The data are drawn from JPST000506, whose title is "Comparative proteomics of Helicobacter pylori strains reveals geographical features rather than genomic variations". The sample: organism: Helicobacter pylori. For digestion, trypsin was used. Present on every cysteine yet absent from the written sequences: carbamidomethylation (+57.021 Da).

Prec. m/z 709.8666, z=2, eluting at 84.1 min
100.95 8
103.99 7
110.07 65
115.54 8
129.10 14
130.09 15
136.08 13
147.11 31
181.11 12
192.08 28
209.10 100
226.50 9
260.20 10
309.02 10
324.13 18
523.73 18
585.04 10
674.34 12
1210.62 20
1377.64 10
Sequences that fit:
1. AHDIDEHIDLIK, secure
Mods: none | Calculated monoisotopic mass: 1417.7201 Da | Backbone bonds with an ion: 6 of 11 | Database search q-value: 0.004 | Measured neutral mass: 1417.719 Da | Residues the ladder does not order: I4-D9
Fragment annotation: b2 = 209.10; immonium H = 110.07; y1 = 147.11; y10 = 1210.62; b3 = 324.13; b9²⁺ = 523.73; y1-NH3 = 130.09; y1-H2O = 129.10; y11²⁺ = 674.34; a2 = 181.11; y2 = 260.20